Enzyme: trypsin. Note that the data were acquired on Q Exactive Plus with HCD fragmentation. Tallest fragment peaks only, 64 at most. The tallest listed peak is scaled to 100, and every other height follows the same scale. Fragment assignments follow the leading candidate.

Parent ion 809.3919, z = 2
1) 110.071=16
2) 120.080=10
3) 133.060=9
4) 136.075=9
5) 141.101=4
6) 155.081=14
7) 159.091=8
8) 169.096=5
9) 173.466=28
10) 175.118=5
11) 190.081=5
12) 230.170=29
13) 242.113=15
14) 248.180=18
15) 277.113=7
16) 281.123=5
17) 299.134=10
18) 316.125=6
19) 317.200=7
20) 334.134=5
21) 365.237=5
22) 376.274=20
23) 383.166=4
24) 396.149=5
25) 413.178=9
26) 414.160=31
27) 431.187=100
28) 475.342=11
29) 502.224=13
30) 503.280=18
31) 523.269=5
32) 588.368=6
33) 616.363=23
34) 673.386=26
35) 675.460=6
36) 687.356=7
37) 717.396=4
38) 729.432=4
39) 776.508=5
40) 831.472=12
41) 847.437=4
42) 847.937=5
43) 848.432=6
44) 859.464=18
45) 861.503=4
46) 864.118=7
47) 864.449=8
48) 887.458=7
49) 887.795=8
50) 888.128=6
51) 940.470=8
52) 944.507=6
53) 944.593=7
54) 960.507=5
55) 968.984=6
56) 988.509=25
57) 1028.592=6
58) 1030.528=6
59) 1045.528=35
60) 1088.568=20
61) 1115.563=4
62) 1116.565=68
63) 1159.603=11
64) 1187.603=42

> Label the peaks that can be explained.
y1+ 133.060 | y2+ 190.081 | y3+ 277.113 | y4+ 334.134 | y5+ 431.187 | y6+ 502.224 | b1+ 317.200 | b2+ 503.280 | b3+ 616.363 | b4+ 673.386 | b5+ 859.464 | b6+ 988.509 | b7+ 1045.528 | b8+ 1116.565 | b9+ 1187.603 | y4-H2O+ 316.125 | y5-H2O+ 413.178 | y5-NH3+ 414.160 | a3+ 588.368 | a5+ 831.472 | a6+ 960.507 | a8+ 1088.568 | a9+ 1159.603 | int(AP-CO) 141.101 | int(PG) 155.081 | int(AP) 169.096 | int(PGS) 242.113 | int(PGSG) 299.134 | immonium W 159.091 | intact tag 230.170

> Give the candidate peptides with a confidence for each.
{"(tmt)-SWIGWEGAAPGSGN": "firm"}

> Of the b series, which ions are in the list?
b1, b2, b3, b4, b5, b6, b7, b8 and b9.

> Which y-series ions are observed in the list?
y1, y2, y3, y4, y5 and y6.